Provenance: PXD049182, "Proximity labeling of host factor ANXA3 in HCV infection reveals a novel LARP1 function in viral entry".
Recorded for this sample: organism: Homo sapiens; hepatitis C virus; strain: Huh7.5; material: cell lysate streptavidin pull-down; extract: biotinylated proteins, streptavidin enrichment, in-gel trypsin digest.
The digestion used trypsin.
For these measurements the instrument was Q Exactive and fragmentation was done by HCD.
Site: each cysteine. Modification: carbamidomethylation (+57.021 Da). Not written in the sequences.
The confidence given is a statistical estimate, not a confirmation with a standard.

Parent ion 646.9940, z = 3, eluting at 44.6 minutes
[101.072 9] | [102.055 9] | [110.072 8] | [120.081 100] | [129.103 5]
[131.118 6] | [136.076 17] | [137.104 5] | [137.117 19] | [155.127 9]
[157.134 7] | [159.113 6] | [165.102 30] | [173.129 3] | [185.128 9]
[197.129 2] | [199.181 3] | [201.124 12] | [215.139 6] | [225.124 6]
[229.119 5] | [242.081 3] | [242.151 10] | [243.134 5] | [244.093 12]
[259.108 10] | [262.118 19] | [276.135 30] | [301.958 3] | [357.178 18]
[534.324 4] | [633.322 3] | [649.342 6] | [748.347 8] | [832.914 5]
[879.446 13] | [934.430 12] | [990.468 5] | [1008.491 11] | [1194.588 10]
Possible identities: {"FQIQDISVETEDNK(+8)EK(+8)": "90%"}
Mods: a heavy SILAC label on K14 and a heavy SILAC label on K16; Molecular formula: C70[13C]12H131N17[15N]4O32; Theoretical neutral mass: 1937.9553 Da; Mass error: +2.5 ppm; Bond coverage: 7 of 15; Residues whose order the peaks leave open: F1-Q2, I3-I6, S7-V8, T10-E11, N13-E15
What each peak is:
[101.072 9] immonium Q | [102.055 9] immonium E | [110.072 8] ? | [120.081 100] immonium F | [129.103 5] ?
[131.118 6] ? | [136.076 17] ? | [137.104 5] ? | [137.117 19] y1-18 | [155.127 9] y1
[157.134 7] ? | [159.113 6] ? | [165.102 30] ? | [173.129 3] internal IS-28 | [185.128 9] ?
[197.129 2] ? | [199.181 3] ? | [201.124 12] internal IS | [215.139 6] ? | [225.124 6] ?
[229.119 5] internal DI | [242.081 3] ? | [242.151 10] internal QI | [243.134 5] ? | [244.093 12] internal QD
[259.108 10] b2-17 | [262.118 19] ? | [276.135 30] b2 | [301.958 3] ? | [357.178 18] internal IQD
[534.324 4] y4 | [633.322 3] ? | [649.342 6] y5 | [748.347 8] ? | [832.914 5] ?
[879.446 13] y7 | [934.430 12] ? | [990.468 5] y8-18 | [1008.491 11] y8 | [1194.588 10] y10